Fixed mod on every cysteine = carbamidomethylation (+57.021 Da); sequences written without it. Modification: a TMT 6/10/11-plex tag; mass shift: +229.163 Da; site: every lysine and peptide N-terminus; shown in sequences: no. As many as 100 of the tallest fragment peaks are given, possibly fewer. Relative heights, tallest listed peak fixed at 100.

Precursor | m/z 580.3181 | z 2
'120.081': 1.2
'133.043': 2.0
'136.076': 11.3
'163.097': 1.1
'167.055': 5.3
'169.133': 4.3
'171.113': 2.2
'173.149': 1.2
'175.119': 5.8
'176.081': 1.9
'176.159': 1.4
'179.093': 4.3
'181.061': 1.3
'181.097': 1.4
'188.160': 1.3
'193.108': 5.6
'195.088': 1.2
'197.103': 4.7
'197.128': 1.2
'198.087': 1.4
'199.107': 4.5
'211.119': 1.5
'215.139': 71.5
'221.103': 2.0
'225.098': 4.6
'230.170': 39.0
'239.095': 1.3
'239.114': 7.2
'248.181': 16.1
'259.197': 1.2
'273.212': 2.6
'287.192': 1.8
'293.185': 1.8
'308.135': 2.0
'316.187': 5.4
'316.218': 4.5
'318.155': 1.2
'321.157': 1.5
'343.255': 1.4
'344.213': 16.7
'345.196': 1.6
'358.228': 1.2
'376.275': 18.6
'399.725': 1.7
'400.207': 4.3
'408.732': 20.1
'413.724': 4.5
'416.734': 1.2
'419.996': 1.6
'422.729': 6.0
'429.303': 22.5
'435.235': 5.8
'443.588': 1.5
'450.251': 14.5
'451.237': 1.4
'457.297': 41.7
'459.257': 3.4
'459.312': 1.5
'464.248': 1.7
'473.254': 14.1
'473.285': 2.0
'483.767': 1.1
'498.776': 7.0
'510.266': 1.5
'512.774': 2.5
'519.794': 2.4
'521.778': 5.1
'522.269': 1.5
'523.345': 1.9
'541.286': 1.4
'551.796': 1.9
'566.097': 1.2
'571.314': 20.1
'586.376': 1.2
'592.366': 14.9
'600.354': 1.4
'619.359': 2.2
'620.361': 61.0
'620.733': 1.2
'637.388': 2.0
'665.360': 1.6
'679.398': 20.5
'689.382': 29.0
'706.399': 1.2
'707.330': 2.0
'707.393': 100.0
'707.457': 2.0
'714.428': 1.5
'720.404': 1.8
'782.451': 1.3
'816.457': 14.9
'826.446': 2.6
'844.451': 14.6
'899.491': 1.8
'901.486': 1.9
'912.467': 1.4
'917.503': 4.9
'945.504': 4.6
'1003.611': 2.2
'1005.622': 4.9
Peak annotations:
136.076: imm(Y)
171.113: GI internal
181.097: TP-H2O internal
197.103: SH-CO internal
197.128: y2-H2O
199.107: TP internal
211.119: HT-CO internal
215.139: y2
221.103: HT-H2O internal
225.098: SH internal
230.170: tag ion
239.114: HT internal
259.197: a1
287.192: b1
316.187: y3
316.218: a2
344.213: b2
413.724: b6-H2O 2+
422.729: b6 2+
429.303: a3
435.235: y4-H2O
457.297: b3
464.248: b7-H2O 2+
473.254: b7 2+
512.774: b8-H2O 2+
521.778: b8 2+
522.269: y5-H2O
571.314: p-H2O 2+
592.366: a4
620.361: b4
679.398: a5
689.382: b5-H2O
707.393: b5
816.457: a6
826.446: b6-H2O
844.451: b6
917.503: a7
945.504: b7
Best candidate: GGIYSHTPV [0.99]
Share of listed intensity explained: 75% | Protein's organism: Homo sapiens | Observed mass: 1158.622 Da

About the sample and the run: Sample organism: Homo sapiens. The sample: material: lung tissue; clinical group: never-smoker lung adenocarcinoma without EGFR or ALK alteration; extract: tryptic peptides, high-pH reversed-phase fraction, global proteome; fraction: 14. The proteins were cleaved with trypsin. Which instrument and fragmentation? Q Exactive and HCD.